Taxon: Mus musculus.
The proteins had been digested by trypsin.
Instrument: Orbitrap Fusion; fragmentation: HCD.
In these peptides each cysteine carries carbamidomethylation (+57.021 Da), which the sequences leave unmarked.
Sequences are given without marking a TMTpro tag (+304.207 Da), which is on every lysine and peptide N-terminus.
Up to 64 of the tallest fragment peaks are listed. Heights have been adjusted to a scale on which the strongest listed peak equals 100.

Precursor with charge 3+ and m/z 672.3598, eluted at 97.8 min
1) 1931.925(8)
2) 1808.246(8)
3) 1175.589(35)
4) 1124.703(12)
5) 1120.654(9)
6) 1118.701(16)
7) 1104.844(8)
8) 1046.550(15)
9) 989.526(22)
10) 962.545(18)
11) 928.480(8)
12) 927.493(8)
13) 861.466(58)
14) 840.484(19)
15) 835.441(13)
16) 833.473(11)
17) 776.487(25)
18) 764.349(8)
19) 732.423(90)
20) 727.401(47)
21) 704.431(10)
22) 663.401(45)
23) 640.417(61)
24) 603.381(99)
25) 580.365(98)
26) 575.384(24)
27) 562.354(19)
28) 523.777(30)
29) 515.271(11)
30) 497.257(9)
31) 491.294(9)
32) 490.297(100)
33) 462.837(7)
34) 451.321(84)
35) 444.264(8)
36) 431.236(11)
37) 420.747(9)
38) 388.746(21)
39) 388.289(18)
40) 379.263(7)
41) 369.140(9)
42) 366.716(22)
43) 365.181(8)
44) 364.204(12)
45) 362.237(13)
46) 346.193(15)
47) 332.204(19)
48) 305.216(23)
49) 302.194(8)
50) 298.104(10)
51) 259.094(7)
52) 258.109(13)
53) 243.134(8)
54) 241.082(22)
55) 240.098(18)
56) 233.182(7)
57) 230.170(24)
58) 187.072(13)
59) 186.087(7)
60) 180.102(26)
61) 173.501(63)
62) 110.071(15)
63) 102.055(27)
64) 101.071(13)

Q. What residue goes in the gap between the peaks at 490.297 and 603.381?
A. A difference of 113.084 is observed; it matches leucine or isoleucine (L/I), residue mass 113.084.

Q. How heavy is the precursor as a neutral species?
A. 2014.058 Da, found by subtracting 1.00728 from the m/z and multiplying the difference by 3.

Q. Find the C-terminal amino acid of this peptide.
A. Lysine, K.

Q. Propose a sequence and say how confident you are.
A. GQIEEQGELM(ox)EK (near certain)

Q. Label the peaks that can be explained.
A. 451.321 -> y1, 580.365 -> y2, 727.401 -> y3, 364.204 -> y3^2, 840.484 -> y4, 420.747 -> y4^2, 362.237 -> b1, 490.297 -> b2, 603.381 -> b3, 732.423 -> b4, 861.466 -> b5, 989.526 -> b6, 1046.550 -> b7, 1175.589 -> b8, 562.354 -> y2-H2O, 663.401 -> y3-CH4SO, 332.204 -> y3-CH4SO^2, 776.487 -> y4-CH4SO, 388.746 -> y4-CH4SO^2, 962.545 -> y6-CH4SO, 575.384 -> a3, 704.431 -> a4, 833.473 -> a5, 186.087 -> QG internal, 187.072 -> GE internal, 240.098 -> EQ-H2O internal, 241.082 -> EE-H2O internal, 243.134 -> IE internal, 258.109 -> EQ internal, 259.094 -> EE internal, 101.071 -> imm Q, 102.055 -> imm E, 305.216 -> tag ion

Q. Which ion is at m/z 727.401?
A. The peak at m/z 727.401 comes from y3, that is, the last 3 residues (MEK), charge 1+.

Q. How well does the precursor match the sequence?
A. The theoretical m/z is 672.3585, which gives an error of +1.9 ppm.

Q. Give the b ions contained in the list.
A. b1, b2, b3, b4, b5, b6, b7 and b8.